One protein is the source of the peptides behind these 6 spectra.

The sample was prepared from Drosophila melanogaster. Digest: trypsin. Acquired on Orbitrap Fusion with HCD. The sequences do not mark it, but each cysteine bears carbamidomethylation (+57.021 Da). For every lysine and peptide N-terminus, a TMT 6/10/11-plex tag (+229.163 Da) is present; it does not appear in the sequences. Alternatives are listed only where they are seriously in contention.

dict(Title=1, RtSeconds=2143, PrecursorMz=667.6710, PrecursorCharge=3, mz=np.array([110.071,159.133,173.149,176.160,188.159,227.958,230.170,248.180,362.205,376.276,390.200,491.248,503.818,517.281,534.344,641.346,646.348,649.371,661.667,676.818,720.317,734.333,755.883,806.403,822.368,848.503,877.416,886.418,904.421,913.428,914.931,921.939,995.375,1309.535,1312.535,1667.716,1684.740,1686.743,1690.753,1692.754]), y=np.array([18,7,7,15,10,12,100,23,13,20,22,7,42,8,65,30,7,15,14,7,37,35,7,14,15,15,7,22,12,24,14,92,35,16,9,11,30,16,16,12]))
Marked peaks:
376.276  y1
534.344  y3
649.371  y4
503.818  y5^2+
641.346  y7^2+
755.883  y9^2+
806.403  y10^2+
390.200  b1
491.248  b2
720.317  b4
995.375  b6
676.818  b7^2+
734.333  b8^2+
362.205  a1
661.667  precursor-H2O^3+
230.170  whole tag
Ranked matches:
- CTNDCDKDGTK (99%)

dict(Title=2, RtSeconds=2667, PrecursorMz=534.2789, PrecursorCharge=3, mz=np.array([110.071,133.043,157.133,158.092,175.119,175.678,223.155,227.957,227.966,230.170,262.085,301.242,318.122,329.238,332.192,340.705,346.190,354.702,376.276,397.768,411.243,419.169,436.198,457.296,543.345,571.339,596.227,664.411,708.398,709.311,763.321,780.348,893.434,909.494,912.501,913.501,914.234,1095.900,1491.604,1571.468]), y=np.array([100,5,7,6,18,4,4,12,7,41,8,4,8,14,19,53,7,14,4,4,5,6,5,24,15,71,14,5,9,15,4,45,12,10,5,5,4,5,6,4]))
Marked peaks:
175.119  y1
436.198  y3
596.227  y4
709.311  y5
780.348  y6
893.434  y7
329.238  b1
457.296  b2
571.339  b3
708.398  b4
354.702  b4^2+
411.243  b5^2+
158.092  y1-NH3
318.122  y2-NH3
419.169  y3-NH3
763.321  y6-NH3
346.190  b4-NH3^2+
301.242  a1
543.345  a3
262.085  internal CT
110.071  immonium H
133.043  immonium C(cam)
230.170  whole tag
Ranked matches:
- VQNHLAICTCR (99%)

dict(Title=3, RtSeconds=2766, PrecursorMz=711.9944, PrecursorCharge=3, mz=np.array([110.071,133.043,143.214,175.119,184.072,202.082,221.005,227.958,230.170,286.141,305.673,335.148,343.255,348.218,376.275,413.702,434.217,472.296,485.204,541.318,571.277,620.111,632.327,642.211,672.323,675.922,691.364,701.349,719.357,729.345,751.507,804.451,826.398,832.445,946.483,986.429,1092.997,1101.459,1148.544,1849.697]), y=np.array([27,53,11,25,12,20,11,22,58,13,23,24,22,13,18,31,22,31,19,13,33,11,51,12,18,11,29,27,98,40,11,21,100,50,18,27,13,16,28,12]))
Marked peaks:
175.119  y1
335.148  y2
434.217  y3
571.277  y4
286.141  y4^2+
672.323  y5
729.345  y6
826.398  y7
413.702  y7^2+
986.429  y8
1101.459  y9
343.255  b1
472.296  b2
632.327  b3
719.357  b4
832.445  b5
946.483  b6
1148.544  b8
485.204  y8-NH3^2+
701.349  b4-H2O
691.364  a4
804.451  a5
184.072  internal NS-H2O
202.082  internal NS
110.071  immonium H
133.043  immonium C(cam)
230.170  whole tag
Ranked matches:
- IECSINSDCPGTHVCR (99%)

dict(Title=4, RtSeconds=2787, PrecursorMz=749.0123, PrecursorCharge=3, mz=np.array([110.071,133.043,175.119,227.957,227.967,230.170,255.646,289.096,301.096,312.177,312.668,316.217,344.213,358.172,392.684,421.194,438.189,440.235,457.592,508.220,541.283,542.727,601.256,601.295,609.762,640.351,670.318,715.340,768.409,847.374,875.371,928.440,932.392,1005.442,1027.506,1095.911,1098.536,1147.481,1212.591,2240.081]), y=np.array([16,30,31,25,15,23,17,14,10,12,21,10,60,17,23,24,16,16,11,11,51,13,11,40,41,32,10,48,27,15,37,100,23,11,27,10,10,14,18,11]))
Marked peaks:
175.119  y1
312.177  y2
440.235  y3
541.283  y4
640.351  y5
768.409  y6
928.440  y7
1027.506  y8
1098.536  y9
1212.591  y10
344.213  b1
601.295  b3
715.340  b4
875.371  b5
932.392  b6
1147.481  b8
316.217  a1
847.374  a5
289.096  internal CQ
110.071  immonium H
133.043  immonium C(cam)
230.170  whole tag
Ranked matches:
- NPCNCGTNAVCQVTQHR (99%)

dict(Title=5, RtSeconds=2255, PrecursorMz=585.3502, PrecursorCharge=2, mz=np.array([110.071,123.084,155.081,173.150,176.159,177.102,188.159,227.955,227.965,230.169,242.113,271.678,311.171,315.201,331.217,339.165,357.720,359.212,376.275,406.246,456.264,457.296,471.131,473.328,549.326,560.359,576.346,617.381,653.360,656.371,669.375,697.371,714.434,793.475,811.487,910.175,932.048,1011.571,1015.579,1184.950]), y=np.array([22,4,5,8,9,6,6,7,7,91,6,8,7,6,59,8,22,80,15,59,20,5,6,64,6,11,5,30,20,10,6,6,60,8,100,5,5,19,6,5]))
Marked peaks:
376.275  y1
473.328  y2
560.359  y3
617.381  y4
714.434  y5
357.720  y5^2+
811.487  y6
406.246  y6^2+
359.212  b1
456.264  b2
697.371  b5
793.475  y6-H2O
331.217  a1
669.375  a5
576.346  precursor-H2O^2+
155.081  internal PG
242.113  internal PGS
339.165  internal PPGS
230.169  whole tag
Ranked matches:
- EPPGSPK (99%)

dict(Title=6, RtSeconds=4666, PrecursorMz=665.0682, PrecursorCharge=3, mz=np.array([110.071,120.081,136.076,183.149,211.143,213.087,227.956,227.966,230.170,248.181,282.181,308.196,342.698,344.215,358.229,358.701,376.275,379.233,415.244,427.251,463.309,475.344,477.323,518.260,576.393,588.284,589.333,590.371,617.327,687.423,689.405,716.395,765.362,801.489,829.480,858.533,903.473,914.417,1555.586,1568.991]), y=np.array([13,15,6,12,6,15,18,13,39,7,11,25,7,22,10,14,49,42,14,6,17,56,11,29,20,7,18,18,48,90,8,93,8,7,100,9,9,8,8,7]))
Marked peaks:
376.275  y1
475.344  y2
590.371  y3
687.423  y4
344.215  y4^2+
358.229  b1
518.260  b2
617.327  b3
716.395  b4
829.480  b5
589.333  a3
801.489  a5
183.149  internal LP-CO
211.143  internal LP
213.087  internal PD
282.181  internal PIA
308.196  internal LPP
379.233  internal PPIA
230.170  whole tag
Ranked matches:
- QCVVLPPIAVPDVK (99%)

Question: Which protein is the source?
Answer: Dumpy, isoform Q (dpy, M9PB30).